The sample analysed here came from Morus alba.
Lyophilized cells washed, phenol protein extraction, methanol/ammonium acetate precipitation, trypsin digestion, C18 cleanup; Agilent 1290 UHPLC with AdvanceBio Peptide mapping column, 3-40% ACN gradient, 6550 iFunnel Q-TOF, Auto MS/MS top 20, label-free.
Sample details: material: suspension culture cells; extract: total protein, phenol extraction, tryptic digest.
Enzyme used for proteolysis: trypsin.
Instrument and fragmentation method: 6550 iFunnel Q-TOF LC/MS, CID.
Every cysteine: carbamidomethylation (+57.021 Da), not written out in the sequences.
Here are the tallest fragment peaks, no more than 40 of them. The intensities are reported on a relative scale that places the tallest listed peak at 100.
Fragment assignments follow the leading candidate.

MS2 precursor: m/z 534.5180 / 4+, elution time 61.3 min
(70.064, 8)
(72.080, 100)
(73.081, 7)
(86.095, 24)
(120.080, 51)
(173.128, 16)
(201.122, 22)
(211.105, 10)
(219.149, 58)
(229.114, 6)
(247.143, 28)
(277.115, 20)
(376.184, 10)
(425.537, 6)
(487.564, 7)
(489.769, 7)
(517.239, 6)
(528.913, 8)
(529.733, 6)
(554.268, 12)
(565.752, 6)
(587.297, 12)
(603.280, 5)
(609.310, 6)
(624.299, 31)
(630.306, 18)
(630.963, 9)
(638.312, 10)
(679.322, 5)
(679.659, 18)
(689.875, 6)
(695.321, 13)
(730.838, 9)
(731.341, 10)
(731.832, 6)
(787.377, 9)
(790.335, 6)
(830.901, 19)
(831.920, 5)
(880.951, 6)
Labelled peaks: 790.335 = y6, 517.239 = y8(2+), 425.537 = y10(3+), 695.321 = y11(2+), 730.838 = y12(2+), 487.564 = y12(3+), 787.377 = y13(2+), 830.901 = y14(2+), 554.268 = y14(3+), 587.297 = y15(3+), 630.306 = y16(3+), 679.322 = y17(3+), 247.143 = b2, 376.184 = b3, 219.149 = a2, 173.128 = internal SL-CO, 201.122 = internal SL, 277.115 = internal FE, 72.080 = immonium V, 86.095 = immonium L/I, 120.080 = immonium F, 731.341 = y12(2+) isotope
ID: VFEVSLADLQKDEDHAYR
Est. probability: 0.99
Alternative assignments: nothing close
Modifications: none
Elemental formula: C94H143N25O32
Calculated mass: 2134.0331 Da
Share of listed intensity explained: 74%
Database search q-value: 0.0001
Protein match: Small ribosomal subunit protein eS1 (L484_006165, W9QKG7)
Protein positions: 65-82
Neutral mass: 2134.043 Da
Order taken from the database: L9-Q10, K11-D12, E13-R18